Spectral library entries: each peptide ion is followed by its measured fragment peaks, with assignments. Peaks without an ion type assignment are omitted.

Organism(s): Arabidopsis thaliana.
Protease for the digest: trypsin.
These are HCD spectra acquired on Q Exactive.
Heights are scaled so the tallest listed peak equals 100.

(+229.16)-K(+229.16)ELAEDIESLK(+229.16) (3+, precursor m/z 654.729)
- 230.170: 15 = whole tag
- 358.738: 16 = b2^2
- 376.275: 20 = y1
- 415.280: 11 = b3^2
- 450.799: 8 = b4^2
- 489.357: 11 = y2
- 515.319: 10 = b5^2
- 563.824: 2 = b6-H2O^2
- 572.833: 100 = b6^2
- 576.391: 27 = y3
- 587.426: 3 = b1
- 629.375: 15 = b7^2
- 648.729: 11 = precursor-H2O^3
- 687.425: 3 = y4-H2O
- 693.897: 22 = b8^2
- 705.435: 24 = y4
- 728.408: 7 = b9-H2O^2
- 737.414: 11 = b9^2
- 785.450: 2 = b10-NH3^2
- 793.951: 2 = b10^2
- 794.459: 2 = b10^2 iso1
- 818.519: 18 = y5
- 829.548: 2 = b3
- 933.547: 12 = y6
- 1029.619: 3 = b5
- 1062.592: 5 = y7
- 1133.629: 7 = y8
- 1144.659: 9 = b6
- 1246.713: 4 = y9
Probability: 99%